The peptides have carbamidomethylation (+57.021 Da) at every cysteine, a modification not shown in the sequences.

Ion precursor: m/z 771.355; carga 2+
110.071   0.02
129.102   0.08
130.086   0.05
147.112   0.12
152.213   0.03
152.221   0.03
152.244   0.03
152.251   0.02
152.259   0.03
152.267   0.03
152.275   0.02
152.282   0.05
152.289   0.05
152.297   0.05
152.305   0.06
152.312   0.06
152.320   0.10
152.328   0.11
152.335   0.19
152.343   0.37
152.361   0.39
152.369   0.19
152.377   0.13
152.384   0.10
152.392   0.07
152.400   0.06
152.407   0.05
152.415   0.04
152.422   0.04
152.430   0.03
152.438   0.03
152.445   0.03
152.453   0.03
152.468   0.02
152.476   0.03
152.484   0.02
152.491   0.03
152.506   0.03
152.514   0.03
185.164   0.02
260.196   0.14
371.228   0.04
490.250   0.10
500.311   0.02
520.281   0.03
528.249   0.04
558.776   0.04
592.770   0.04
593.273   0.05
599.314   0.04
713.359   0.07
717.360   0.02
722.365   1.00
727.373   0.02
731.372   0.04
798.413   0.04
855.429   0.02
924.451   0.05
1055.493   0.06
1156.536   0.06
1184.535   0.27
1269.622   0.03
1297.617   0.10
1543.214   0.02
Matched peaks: 147.112 [y1 +K], 260.196 [y2 +L], 520.281 [y4 +ME], 599.314 [b5], 727.373 [b6 +Q], 798.413 [b7 +A], 855.429 [b8 +G], 129.102 [y1-18], 130.086 [y1-17], 371.228 [y3-18], 717.360 [y7-98], 558.776 [y10-98^2], 924.451 [b9-98], 1055.493 [b10-98], 528.249 [b10-98^2], 1184.535 [b11-98], 592.770 [b11-98^2], 1297.617 [b12-98], 185.164 [a2], 722.365 [precursor-98^2], 593.273 [b11-98^2 iso1]
Potential peptides:
- VIDRDQAGS[+79.9663]MELK | 0.99
Modified residues: phosphorylation on S9; Elemental formula: C60H105N18O25PS; Bond coverage: 7 of 12; Neutral mass: 1540.695 Da; Residues the ladder does not order: V1-D5, M10-E11

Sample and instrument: Species in the dataset: Escherichia coli and Homo sapiens. Purified recombinant PKAc was reduced, alkylated and digested with trypsin (or elastase), then cleaned up on SCX stage tips. Nano-LC on an Easy-Spray C18 column, 60-min gradient, Orbitrap Fusion with HCD data-dependent MS/MS. Conditions of this sample: material: purified recombinant PKA catalytic subunit; genotype: PKAc W196G; method: nano-LC C18, Orbitrap Fusion, HCD DDA.